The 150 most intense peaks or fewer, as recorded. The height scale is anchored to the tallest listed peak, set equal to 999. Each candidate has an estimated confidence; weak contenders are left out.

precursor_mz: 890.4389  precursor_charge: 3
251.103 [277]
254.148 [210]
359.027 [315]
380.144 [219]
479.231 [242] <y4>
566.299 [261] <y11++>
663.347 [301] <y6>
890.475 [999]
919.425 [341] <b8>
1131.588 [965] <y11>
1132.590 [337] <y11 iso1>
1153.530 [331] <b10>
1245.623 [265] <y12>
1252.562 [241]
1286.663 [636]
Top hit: LYGHGYEVYAVTANPTGNVLATAC(+57.02)K
Conf.: very likely, 90%
Chemical formula: C119H181N31O37S; Monoisotopic mass: 2668.2955 Da; Mass error: -0.2 ppm; Explained intensity: 51%; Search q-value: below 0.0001; Protein's organism: Caenorhabditis elegans; Residues the ladder does not order: L1-V8, Y9-A10, V11-A13, P15-V19, L20-A21, T22-K25

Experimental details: The sample material stems from Caenorhabditis elegans. The sample: material: whole animals, neuronal proteins labelled by TurboID; genotype: pan-neuronal pkc-1(A160E) gain of function; pan-neuronal TurboID; time: young adult; extract: streptavidin-enriched proteins, total peptides. Peptides were generated by digestion with trypsin. Instrument: Q Exactive HF; fragmentation: HCD.